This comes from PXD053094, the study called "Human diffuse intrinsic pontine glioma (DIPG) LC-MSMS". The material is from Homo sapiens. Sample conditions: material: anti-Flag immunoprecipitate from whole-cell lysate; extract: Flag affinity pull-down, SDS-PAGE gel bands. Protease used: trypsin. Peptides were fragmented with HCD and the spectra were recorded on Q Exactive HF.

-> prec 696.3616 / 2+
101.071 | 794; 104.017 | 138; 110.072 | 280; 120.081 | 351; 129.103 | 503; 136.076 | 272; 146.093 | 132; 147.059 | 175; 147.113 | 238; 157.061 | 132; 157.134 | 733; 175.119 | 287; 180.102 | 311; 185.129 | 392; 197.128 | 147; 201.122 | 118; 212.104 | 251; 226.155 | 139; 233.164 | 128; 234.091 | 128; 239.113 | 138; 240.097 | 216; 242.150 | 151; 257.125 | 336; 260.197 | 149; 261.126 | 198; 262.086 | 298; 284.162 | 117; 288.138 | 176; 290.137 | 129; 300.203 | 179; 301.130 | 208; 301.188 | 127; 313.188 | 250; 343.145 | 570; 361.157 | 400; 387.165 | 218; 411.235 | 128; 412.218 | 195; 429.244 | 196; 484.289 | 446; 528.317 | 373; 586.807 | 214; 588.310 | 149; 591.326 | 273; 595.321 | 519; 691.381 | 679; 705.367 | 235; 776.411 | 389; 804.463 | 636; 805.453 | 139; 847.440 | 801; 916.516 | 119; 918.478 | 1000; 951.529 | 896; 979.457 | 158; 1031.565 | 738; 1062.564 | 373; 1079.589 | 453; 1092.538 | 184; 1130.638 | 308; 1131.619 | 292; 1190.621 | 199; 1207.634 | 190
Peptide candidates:
#1 C[Propionamide]SVLAAANPVYGR | medium, 70%
#2 anything else | very low, 30%
Observed mass: 1390.709 Da
Fragment assignments:
| m/z | ion |
|---|---|
| 918.478 | y9 |
| 847.440 | y8 |
| 1031.565 | y10 |
| 343.145 | b3-H2O |
| 361.157 | b3 |
| 776.411 | y7 |
| 257.125 | AAN internal |
| 1130.638 | y11 |
| 262.086 | b2 |
| 175.119 | y1 |
| 591.326 | y5 |
| 136.076 | immonium Y |
| 705.367 | y6 |
| 147.059 | a1 |
| 234.091 | a2 |